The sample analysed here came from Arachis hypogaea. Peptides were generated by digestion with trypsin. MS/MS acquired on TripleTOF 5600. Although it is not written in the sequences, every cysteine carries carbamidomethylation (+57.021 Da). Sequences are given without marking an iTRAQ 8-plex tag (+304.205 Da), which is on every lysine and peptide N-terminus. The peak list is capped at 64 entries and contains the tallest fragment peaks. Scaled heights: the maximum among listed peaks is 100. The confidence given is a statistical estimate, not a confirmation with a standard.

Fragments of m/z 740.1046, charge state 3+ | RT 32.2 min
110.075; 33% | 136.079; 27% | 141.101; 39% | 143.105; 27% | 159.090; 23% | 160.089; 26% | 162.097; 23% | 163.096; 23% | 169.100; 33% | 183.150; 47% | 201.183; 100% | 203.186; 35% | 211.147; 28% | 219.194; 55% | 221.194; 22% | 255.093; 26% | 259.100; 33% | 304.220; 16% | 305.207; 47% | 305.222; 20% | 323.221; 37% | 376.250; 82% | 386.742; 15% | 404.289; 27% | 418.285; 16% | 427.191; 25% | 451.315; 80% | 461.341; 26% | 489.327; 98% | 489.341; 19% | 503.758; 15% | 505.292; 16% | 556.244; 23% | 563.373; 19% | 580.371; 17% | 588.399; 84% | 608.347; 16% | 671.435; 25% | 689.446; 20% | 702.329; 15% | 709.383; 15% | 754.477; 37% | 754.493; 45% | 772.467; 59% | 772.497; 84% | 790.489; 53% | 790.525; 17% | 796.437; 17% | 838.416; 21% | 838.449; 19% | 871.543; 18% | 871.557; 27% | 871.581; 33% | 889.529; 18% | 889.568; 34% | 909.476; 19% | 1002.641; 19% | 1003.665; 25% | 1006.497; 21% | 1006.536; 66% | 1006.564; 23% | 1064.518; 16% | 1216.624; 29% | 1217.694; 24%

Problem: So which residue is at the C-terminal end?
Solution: K = lysine.

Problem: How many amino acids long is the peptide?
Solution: 15 amino acid residues.

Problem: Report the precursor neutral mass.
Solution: The m/z less the proton mass (1.00728), all multiplied by 3, is 2217.292 Da.

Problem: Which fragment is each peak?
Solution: b1 376.250, y1 451.315, a2 461.341, b2 489.341, y2 580.371, b3 588.399, b4-H2O 671.435, b4 689.446, b5-H2O 772.497, b5 790.489, y4 838.449, b6-H2O 871.557, b6 889.568, y5 909.476, b7 1002.641, y6 1006.536

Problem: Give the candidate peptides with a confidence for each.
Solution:
1) AIVTTVIPLPAEEEK | secure, 99%

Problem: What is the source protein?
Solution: ATP synthase subunit O (Ahy_B08g091148, A0A444Y1J4), residues 168 to 182; it is shared, with other genes numbering 1.

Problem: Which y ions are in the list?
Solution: y1, y2, y4, y5 and y6.